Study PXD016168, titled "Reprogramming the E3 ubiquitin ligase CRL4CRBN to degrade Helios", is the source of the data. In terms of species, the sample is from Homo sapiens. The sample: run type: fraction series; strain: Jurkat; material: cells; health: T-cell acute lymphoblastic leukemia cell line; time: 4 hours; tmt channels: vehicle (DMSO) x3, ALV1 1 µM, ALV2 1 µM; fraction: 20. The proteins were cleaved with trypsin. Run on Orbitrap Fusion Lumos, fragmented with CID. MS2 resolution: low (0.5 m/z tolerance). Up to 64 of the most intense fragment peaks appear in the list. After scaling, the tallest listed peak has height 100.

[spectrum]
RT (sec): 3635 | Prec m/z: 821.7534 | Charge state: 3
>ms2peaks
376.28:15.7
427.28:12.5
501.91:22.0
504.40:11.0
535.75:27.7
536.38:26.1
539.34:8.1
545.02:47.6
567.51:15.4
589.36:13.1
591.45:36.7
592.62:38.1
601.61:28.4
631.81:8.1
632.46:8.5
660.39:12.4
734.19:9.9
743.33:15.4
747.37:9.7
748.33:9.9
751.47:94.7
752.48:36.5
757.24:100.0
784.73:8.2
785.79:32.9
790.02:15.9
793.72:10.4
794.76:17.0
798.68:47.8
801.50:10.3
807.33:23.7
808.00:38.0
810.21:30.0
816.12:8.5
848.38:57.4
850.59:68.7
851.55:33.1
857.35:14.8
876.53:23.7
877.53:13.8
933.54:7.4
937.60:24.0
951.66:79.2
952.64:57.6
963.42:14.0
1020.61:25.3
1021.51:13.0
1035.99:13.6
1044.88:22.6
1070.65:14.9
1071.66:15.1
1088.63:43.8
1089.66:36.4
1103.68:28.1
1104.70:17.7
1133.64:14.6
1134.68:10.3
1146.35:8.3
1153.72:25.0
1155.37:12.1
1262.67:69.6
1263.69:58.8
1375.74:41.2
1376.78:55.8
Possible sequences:
* [TMT6plex]-ETEASESGLEIHTVC[Carbamidomethyl]SQK[TMT6plex], 99%
Formula: C97[13C]8H173N25[15N]2O38S; Monoisotopic mass: 2462.2365 Da; Bonds covered: 14 of 17; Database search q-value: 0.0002; Protein: Breast cancer type 2 susceptibility protein (BRCA2, P51587); Position in protein: 532-549; Species: Homo sapiens; Observed mass: 2462.238 Da; Stretches of unproven order: E1-E3, Q17-K18
Assignments: 376.28 = y1 or y4++, 504.40 = y2, 545.02 = y7++, 567.51 = b9++, 589.36 = b3, 591.45 = y3, 601.61 = y8++, 631.81 = b10++, 660.39 = b4, 747.37 = b5, 751.47 = y4, 752.48 = y4 isotope, 757.24 = b12++, 794.76 = y12++, 798.68 = b13-H2O++, 807.33 = b13++, 816.12 = precursor-H2O+++, 850.59 = y5, 851.55 = y5 isotope, 876.53 = b6, 877.53 = b6 isotope, 933.54 = y6-H2O, 951.66 = y6, 952.64 = y6 isotope, 963.42 = b7, 1020.61 = b8, 1021.51 = b8 isotope, 1044.88 = b17++ or y17-NH3++, 1070.65 = y7-H2O, 1071.66 = y7-NH3, 1088.63 = y7, 1089.66 = y7 isotope, 1133.64 = b9, 1134.68 = b9 isotope, 1262.67 = b10, 1263.69 = b10 isotope, 1375.74 = b11